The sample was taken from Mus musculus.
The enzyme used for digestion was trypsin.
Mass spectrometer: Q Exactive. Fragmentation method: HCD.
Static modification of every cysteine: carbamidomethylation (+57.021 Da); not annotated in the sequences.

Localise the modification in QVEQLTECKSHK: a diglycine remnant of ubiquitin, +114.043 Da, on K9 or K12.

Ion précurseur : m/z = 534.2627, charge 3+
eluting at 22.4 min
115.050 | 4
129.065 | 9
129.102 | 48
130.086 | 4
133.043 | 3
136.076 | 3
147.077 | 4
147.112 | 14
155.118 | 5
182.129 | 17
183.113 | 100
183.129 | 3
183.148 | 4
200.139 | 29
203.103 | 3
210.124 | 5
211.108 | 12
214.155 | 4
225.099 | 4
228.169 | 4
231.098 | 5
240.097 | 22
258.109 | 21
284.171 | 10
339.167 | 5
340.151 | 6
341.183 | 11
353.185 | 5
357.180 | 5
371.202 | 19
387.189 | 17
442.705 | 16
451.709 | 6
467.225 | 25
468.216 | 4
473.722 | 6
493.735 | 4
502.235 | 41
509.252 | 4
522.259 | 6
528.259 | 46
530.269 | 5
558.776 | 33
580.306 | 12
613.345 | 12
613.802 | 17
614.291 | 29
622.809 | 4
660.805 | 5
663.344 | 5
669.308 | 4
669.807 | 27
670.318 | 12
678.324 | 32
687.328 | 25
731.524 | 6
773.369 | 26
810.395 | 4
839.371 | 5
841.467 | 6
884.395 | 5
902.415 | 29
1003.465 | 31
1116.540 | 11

y1 at 147.112, y2 at 284.171 and y3 at 371.202 will fit K9 but will not fit K12. The peptide is QVEQLTECK(+114.04)SHK, with the modification on K9.

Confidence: secure
Identified fragments: 129.10 [y1-18], 130.09 [y1-17], 133.04 [imm(C(cam))], 147.11 [y1], 200.14 [a2], 203.10 [internal-TE-28], 210.12 [b2-18], 211.11 [b2-17], 225.10 [internal-SH], 231.10 [internal-TE], 240.10 [internal-EQ-18], 258.11 [internal-EQ], 284.17 [y2], 339.17 [b3-18], 340.15 [b3-17], 357.18 [b3], 371.20 [y3], 387.19 [y5^2], 442.71 [y6-18^2], 451.71 [y6^2], 467.23 [b4-18], 468.22 [b4-17], 502.24 [y7^2], 528.26 [precursor-18^3], 558.78 [y8^2], 580.31 [b5-18], 613.35 [y4], 613.80 [y9-18^2], 614.29 [y9-17^2], 622.81 [y9^2], 678.32 [y10-18^2], 687.33 [y10^2], 773.37 [y5], 810.40 [b7-18], 884.40 [y6-18], 902.42 [y6], 1003.47 [y7], 1116.54 [y8]